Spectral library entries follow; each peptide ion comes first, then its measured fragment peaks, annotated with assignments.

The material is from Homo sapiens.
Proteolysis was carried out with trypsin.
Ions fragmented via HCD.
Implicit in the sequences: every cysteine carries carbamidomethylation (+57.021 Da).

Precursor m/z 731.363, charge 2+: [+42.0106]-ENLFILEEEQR
(110.071, 180)
(120.081, 487) imm(F)
(129.066, 56)
(129.102, 398)
(130.086, 209)
(136.076, 168)
(143.118, 77)
(144.066, 49) a1+
(147.113, 314)
(158.093, 69) y1-NH3+
(159.092, 101)
(166.991, 56)
(167.093, 108)
(169.097, 50)
(169.133, 52)
(172.127, 82)
(175.119, 486) y1+
(183.150, 93)
(185.165, 46)
(187.144, 88)
(199.071, 127)
(199.181, 87)
(200.140, 104)
(204.134, 52)
(207.113, 47)
(211.144, 104)
(212.102, 51)
(214.108, 59)
(215.140, 118) internal LE-CO
(218.150, 51)
(222.088, 60)
(226.118, 49)
(233.165, 116) internal LF-CO
(240.098, 71)
(240.135, 98)
(243.134, 106) internal LE
(244.093, 101)
(247.159, 157)
(250.083, 110)
(251.067, 98)
(251.103, 53)
(258.109, 73) a2+
(258.146, 87)
(259.108, 57)
(260.197, 88)
(261.160, 97) internal LF
(262.140, 47)
(268.093, 364) b2-H2O+
(269.078, 54) b2-NH3+
(272.173, 81)
(273.124, 57)
(275.155, 101)
(282.181, 60)
(286.103, 763) b2+
(286.152, 77) y2-NH3+
(294.181, 132)
(303.178, 209) y2+
(310.213, 79)
(313.176, 54)
(318.146, 88)
(327.192, 89)
(335.172, 65)
(336.156, 71)
(337.189, 55)
(346.192, 55)
(353.183, 96)
(371.193, 101) a3+
(381.177, 194) b3-H2O+
(399.187, 420) b3+
(404.230, 62)
(404.254, 43)
(432.220, 137) y3+
(449.223, 91)
(483.225, 55)
(501.235, 58)
(546.258, 70) b4+
(561.262, 169) y4+
(588.819, 49) y9++
(604.321, 47)
(672.296, 58) y5-H2O+
(690.306, 367) y5+
(697.402, 73)
(803.390, 1000) y6+
(854.367, 52)
(916.474, 784) y7+
(917.453, 113)
(954.446, 57)
(988.484, 86)
(1006.614, 97)
(1016.534, 78)
(1025.519, 99)
(1027.808, 50)
(1052.518, 51)
(1053.518, 89)
(1063.540, 718) y8+
(1116.544, 60)
(1166.600, 57)
(1176.626, 168) y9+
(1187.582, 66)
(1315.232, 47)
Probability: 0.99

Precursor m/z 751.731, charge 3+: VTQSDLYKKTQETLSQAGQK
(110.072, 81)
(119.082, 46)
(126.056, 37)
(128.107, 129)
(129.103, 198) y1-H2O+
(130.087, 38) y1-NH3+
(138.055, 82)
(147.113, 111) y1+
(173.129, 345) a2+
(183.113, 153) b2-H2O+
(201.124, 260) b2+
(204.087, 95)
(212.103, 28) internal TQ-H2O
(216.098, 42) internal QS
(230.114, 167) internal TQ
(240.098, 29)
(253.094, 134)
(258.146, 27) y2-NH3+
(275.171, 28) y2+
(311.171, 205) b3-H2O+
(315.167, 26) y3-NH3+
(316.151, 30) internal SDL
(317.150, 33)
(324.143, 24)
(329.181, 32) b3+
(331.125, 70) internal QSD
(332.193, 111) y3+
(352.162, 98)
(369.187, 25)
(393.170, 33)
(403.231, 95) y4+
(411.178, 239)
(416.213, 32) b4+
(432.173, 24) internal TQSD
(452.232, 27)
(480.221, 273)
(513.236, 25) b5-H2O+
(526.205, 411)
(532.297, 30) b9++
(536.274, 34) y10-H2O++
(573.814, 25) b10-H2O++
(582.815, 31) b10++
(596.306, 27)
(597.284, 75)
(607.265, 31)
(618.321, 278) y6+
(625.275, 494)
(637.238, 31)
(642.300, 192)
(642.670, 29)
(644.327, 28) b6+
(659.856, 98) y12++
(673.016, 32)
(673.676, 75)
(679.026, 270)
(679.351, 436)
(685.026, 369) y18+++
(698.353, 32)
(701.035, 48)
(701.355, 72)
(707.322, 24)
(711.366, 70) b12++
(712.706, 107)
(716.385, 27)
(718.705, 563) y19+++
(723.898, 165) y13++
(725.338, 137)
(731.402, 186) y7+
(732.054, 32)
(735.323, 102)
(736.310, 40)
(739.723, 71)
(740.716, 30)
(745.726, 372) p-H2O+++
(753.422, 368)
(805.430, 197) y14++
(832.453, 288) y8+
(846.444, 30)
(853.964, 26)
(861.970, 229) y15++
(910.981, 78) y16-NH3++
(919.487, 255) y16++
(945.479, 35)
(953.998, 119) y17-H2O++
(954.491, 165) y17-NH3++
(961.495, 304) y9+
(963.005, 1000) y17++
(1009.528, 28)
(1010.017, 43)
(1011.004, 29)
(1018.034, 94) y18-H2O++
(1018.522, 412) y18-NH3++
(1027.034, 468) y18++
(1054.065, 35)
(1077.554, 245) y19++
(1089.554, 134) y10+
(1190.603, 185) y11+
(1300.680, 34) y12-H2O+
(1318.699, 124) y12+
(2211.611, 26)
Probability: 0.99

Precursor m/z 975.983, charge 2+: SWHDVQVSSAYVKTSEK
(110.072, 279) imm(H)
(125.736, 13)
(128.689, 14)
(129.102, 120) y1-H2O+
(132.623, 15)
(136.077, 15) imm(Y)
(138.067, 15)
(147.113, 31) y1+
(192.077, 17)
(234.917, 18)
(235.081, 20)
(240.136, 24)
(246.124, 87) a2+
(253.094, 450) internal HD
(256.004, 19)
(258.145, 82) y2-H2O+
(264.109, 132)
(274.120, 25) b2+
(276.157, 35) y2+
(282.122, 26)
(304.059, 22)
(334.150, 42)
(334.711, 21)
(343.163, 25) internal DVQ
(352.164, 148) internal HDV
(363.188, 142) y3+
(393.165, 185) b3-H2O+
(409.175, 22) internal SSAY
(409.241, 24)
(411.177, 518) b3+
(439.174, 38) internal WHD
(443.500, 22)
(446.224, 49) y4-H2O+
(459.911, 21)
(464.236, 369) y4+
(480.224, 112) internal HDVQ
(509.991, 102)
(526.205, 855) b4+
(574.322, 32) y5-H2O+
(579.289, 107)
(592.331, 480) y5+
(597.279, 212) a5+
(607.260, 47) b5-H2O+
(625.273, 668) b5+
(627.961, 25)
(642.300, 76)
(654.347, 29)
(658.345, 28)
(673.387, 41) y6-H2O+
(691.402, 144) y6+
(735.327, 43) b6-H2O+
(753.332, 476) b6+
(761.369, 31)
(762.859, 27)
(771.411, 28)
(817.424, 27)
(817.910, 26)
(824.407, 79) a7+
(830.425, 102) y15-H2O++
(834.399, 70) b7-H2O+
(839.426, 1000) y15++
(842.017, 24)
(852.404, 402) b7+
(854.466, 167) y7+
(881.466, 28)
(902.926, 92) b16++
(911.955, 46)
(921.419, 29) b8-H2O+
(925.497, 88) y8+
(939.446, 45)
(940.431, 38)
(949.471, 47)
(954.472, 35)
(966.979, 151) p-H2O++
(967.479, 273) p-NH3++
(1012.532, 191) y9+
(1026.467, 32) b9+
(1079.499, 41) b10-H2O+
(1080.481, 34) b10-NH3+
(1086.520, 37)
(1097.508, 114) b10+
(1099.565, 755) y10+
(1110.595, 26)
(1180.610, 33)
(1198.632, 474) y11+
(1200.668, 34)
(1232.622, 39)
(1260.569, 85) b11+
(1279.645, 27)
(1309.678, 160) y12-NH3+
(1326.690, 554) y12+
(1359.645, 215) b12+
(1425.763, 407) y13+
(1505.742, 42)
(1522.743, 83)
(1523.766, 80) y14-NH3+
(1540.786, 362) y14+
(1722.582, 31)
Probability: 0.99

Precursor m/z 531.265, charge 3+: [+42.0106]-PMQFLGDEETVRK
(100.238, 31)
(100.243, 32)
(101.071, 87) imm(Q)
(102.055, 304) imm(E)
(104.052, 86) imm(M)
(106.342, 32)
(108.101, 39)
(110.071, 83)
(111.099, 30)
(112.075, 1000) a1+
(117.452, 38)
(120.080, 277) imm(F)
(128.733, 31)
(129.102, 76) y1-H2O+
(132.578, 31)
(135.673, 31)
(135.909, 36)
(147.113, 68) y1+
(149.073, 40)
(168.595, 35)
(185.165, 70)
(188.579, 33)
(197.111, 144)
(201.123, 37) internal TV
(215.121, 33)
(225.106, 62)
(231.115, 62)
(233.165, 85)
(239.112, 32)
(243.082, 36)
(243.115, 152) a2+
(248.139, 103)
(253.102, 96) b2-H2O+
(260.107, 121) internal MQ
(271.110, 156) b2+
(276.137, 55)
(284.094, 36)
(286.139, 50) internal LGD
(298.176, 41)
(299.112, 32)
(303.211, 36) y2+
(365.857, 35)
(399.168, 454) b3+
(402.285, 113) y3+
(407.177, 106) internal MQF
(412.260, 35)
(443.185, 34)
(503.330, 291) y4+
(504.342, 39)
(518.245, 46) a4+
(523.328, 38)
(529.224, 36)
(546.238, 313) b4+
(553.057, 34)
(590.161, 34)
(613.510, 42)
(632.367, 249) y5+
(659.337, 40)
(743.000, 37)
(743.421, 68)
(761.413, 184) y6+
(762.441, 98)
(793.537, 39)
(876.464, 114)
(915.483, 73)
(933.463, 553) y8+
(968.342, 36)
(1002.372, 42)
(1046.554, 193) y9+
(1047.588, 75)
(1078.595, 71)
(1162.266, 58)
(1193.611, 160) y10+
(1194.654, 49)
(1514.576, 42)
(1555.085, 54)
Probability: 0.99